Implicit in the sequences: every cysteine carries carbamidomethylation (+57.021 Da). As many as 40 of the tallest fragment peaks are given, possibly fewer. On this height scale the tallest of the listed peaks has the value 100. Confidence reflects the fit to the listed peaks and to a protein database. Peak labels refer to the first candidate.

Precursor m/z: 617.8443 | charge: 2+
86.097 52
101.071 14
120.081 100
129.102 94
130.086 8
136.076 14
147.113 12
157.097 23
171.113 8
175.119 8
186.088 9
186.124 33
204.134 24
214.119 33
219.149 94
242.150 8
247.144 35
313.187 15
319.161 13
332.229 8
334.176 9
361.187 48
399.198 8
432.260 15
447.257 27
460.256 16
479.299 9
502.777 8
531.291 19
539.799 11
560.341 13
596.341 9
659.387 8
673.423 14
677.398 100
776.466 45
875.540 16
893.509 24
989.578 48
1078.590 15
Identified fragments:
  147.11 y1
  204.13 y2
  319.16 y3
  447.26 y4
  560.34 y5
  673.42 y6
  893.51 y8
  1078.59 y10
  539.80 y10++
  157.10 b1
  214.12 b2
  399.20 b4
  130.09 y1-NH3
  502.78 y9-NH3++
  531.29 y10-NH3++
  129.10 a1
  186.12 a2
  186.09 int GQ
  334.18 int GYL
  86.10 imm L/I
  101.07 imm Q
  136.08 imm Y
Assignment: (carb)-IGQGYLIKDGK
Estimated confidence: very likely
Calculated mass: 1233.6717 Da; Precursor error: +1.9 ppm; Matched intensity: 45%; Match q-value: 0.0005; Observed mass: 1233.674 Da

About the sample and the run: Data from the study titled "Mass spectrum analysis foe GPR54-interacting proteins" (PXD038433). The sample was prepared from Mus musculus. The study asks how the GPCR Gpr54, activated by kisspeptin-10 (Kp-10), controls Src kinase activity in osteoclasts. Gpr54 was immunoprecipitated from RAW264.7 macrophage lysates with or without 20 minutes of Kp-10 treatment, and co-precipitated proteins, especially phosphatases, were identified by label-free mass spectrometry. Protein cleavage by trypsin. Fragmentation: HCD; instrument: Q Exactive.